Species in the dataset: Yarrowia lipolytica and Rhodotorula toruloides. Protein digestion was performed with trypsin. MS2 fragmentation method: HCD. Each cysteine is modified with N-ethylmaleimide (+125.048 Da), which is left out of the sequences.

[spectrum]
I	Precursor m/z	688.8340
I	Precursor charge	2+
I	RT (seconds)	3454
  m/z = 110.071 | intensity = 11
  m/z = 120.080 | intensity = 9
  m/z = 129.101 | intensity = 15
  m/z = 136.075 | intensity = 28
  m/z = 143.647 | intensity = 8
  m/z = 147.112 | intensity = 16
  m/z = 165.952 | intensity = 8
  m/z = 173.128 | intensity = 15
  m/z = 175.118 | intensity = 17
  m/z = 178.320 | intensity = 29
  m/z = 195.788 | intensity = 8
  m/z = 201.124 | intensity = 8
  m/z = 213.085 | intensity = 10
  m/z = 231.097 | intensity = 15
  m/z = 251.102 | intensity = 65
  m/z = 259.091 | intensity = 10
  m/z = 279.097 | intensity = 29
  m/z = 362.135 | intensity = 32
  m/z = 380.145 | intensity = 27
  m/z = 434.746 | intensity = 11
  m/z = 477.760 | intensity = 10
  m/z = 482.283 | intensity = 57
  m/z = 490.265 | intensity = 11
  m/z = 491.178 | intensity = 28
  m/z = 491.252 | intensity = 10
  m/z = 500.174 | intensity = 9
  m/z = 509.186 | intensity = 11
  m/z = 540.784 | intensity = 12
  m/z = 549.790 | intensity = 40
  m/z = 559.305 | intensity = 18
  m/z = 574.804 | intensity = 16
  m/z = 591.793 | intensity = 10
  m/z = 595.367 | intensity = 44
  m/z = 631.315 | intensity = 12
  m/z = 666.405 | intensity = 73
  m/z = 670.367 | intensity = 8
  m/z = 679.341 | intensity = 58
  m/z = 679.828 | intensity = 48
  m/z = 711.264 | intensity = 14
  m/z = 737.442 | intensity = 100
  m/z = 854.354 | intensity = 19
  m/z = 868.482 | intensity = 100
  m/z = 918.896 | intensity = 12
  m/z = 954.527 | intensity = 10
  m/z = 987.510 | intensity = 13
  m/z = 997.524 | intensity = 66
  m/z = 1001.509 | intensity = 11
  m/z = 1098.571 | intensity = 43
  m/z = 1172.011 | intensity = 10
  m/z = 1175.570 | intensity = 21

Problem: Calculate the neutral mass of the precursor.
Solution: 1375.653 Da, from (m/z − 1.00728) × 2.

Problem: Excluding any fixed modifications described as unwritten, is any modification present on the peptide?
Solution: No, nothing to report.

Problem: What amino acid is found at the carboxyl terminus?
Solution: R (arginine).

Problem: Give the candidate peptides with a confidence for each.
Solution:
  DYTEMAALGHLR: very strong

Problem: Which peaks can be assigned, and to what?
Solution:
m/z 868.482: y8
m/z 737.442: y7
m/z 666.405: y6
m/z 997.524: y9
m/z 251.102: a2
m/z 482.283: y4
m/z 679.828: parent-H2O++
m/z 595.367: y5
m/z 1098.571: y10
m/z 549.790: y10++
m/z 362.135: b3-H2O
m/z 279.097: b2
m/z 136.075: imm Y
m/z 491.178: b4-H2O
m/z 380.145: b3
m/z 175.118: y1
m/z 231.097: int(TE)
m/z 711.264: b6
m/z 540.784: y10-H2O++
m/z 631.315: y11++
m/z 434.746: y8++
m/z 110.071: imm H
m/z 509.186: b4
m/z 490.265: y9-H2O++
m/z 213.085: int(TE-H2O)

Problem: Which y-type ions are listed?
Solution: y1, y4, y5, y6, y7, y8, y9, y10 and y11.

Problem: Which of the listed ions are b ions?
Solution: b2, b3, b4 and b6.

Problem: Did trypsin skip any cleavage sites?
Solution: None present.

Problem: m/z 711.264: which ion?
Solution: The m/z 711.264 peak is b6, meaning the first 6 residues (DYTEMA), charge 1+.